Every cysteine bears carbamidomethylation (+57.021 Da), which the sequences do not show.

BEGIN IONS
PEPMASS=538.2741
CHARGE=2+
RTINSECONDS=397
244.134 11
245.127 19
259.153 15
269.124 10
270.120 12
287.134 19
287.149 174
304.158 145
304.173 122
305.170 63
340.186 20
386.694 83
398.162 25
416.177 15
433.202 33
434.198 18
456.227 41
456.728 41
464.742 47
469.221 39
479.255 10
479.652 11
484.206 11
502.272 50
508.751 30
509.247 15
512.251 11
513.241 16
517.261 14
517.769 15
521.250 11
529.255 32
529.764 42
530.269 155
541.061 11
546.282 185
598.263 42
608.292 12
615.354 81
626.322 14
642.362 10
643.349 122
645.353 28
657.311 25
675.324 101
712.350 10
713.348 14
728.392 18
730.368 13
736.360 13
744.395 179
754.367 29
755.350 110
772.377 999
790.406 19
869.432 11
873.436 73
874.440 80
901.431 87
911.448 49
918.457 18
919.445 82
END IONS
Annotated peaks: 304.158 -> y2 +ER | 433.202 -> y3 +E | 546.282 -> y4 +L | 675.324 -> y5 +E | 772.377 -> y6 +P | 386.694 -> y6^2 | 464.742 -> y7^2 +R | 304.173 -> b2 +FR | 530.269 -> b4 +PE | 643.349 -> b5 +L | 901.431 -> b7 +EE | 287.134 -> y2-NH3 | 416.177 -> y3-NH3 | 529.255 -> y4-NH3 | 657.311 -> y5-H2O | 754.367 -> y6-H2O | 755.350 -> y6-NH3 | 911.448 -> y7-NH3 | 456.227 -> y7-NH3^2 | 287.149 -> b2-NH3 | 512.251 -> b4-H2O | 513.241 -> b4-NH3 | 626.322 -> b5-NH3 | 502.272 -> a4 | 615.354 -> a5 | 873.436 -> a7 | 529.764 -> precursor-NH3^2 | 469.221 -> internal-PELE | 598.263 -> internal-PELEE | 456.728 -> y7-NH3^2 iso1 | 874.440 -> a7 iso1
Possible sequences:
#1 FRPELEER: almost certain, 99%
Cleavages seen: 7 of 7
Residues the ladder does not order: none

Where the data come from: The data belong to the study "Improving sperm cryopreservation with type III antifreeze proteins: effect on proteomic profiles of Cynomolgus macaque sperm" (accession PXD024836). Recorded for this sample: organism: Macaca fascicularis; material: sperm. Peptides were produced with trypsin as the protease. Mass spectrometer used: timsTOF Pro.